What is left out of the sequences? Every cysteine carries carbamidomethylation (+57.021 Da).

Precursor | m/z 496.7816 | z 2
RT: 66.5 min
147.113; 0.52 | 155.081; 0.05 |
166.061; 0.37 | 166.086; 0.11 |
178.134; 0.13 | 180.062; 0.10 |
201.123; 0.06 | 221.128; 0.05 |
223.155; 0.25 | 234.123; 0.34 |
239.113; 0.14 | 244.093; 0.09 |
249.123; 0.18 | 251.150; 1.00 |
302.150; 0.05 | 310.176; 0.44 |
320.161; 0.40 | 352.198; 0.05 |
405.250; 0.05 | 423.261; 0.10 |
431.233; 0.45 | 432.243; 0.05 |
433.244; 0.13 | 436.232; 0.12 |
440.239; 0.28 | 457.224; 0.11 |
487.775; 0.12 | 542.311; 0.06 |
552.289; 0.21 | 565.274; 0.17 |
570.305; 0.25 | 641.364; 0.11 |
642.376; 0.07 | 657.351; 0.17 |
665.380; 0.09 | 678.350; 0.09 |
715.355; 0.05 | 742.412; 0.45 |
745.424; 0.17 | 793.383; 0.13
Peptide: LHTFALYK 99%
Elemental formula: C49H73N11O11
Theoretical neutral mass: 991.5491 Da
Error: -0.5 ppm
Matched intensity: 69%
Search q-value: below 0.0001
Precursor neutral mass: 991.549 Da
Order taken from the database: F4-A5
Peak labels: y1 147.113 | y2 310.176 | y3 423.261 | y5 641.364 | y6 742.412 | y7 2+ 440.239 | b2 251.150 | b3 352.198 | b5 570.305 | y3-H2O 405.250 | y7-H2O 2+ 431.233 | b5-H2O 552.289 | b6-H2O 665.380 | a2 223.155 | a5 542.311 | precursor-H2O 2+ 487.775 | internal-TF-CO 221.128 | internal-HT 239.113 | internal-TF 249.123 | internal-TFA-H2O 302.150 | internal-TFA 320.161 | internal-TFAL 433.244

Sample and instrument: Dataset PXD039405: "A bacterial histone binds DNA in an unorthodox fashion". Sample details: organism: Bdellovibrio bacteriovorus; material: cells; extract: whole cell extract; method: Q Exactive, HCD, 120 min gradient. Proteins were digested with trypsin. Fragmentation technique: HCD.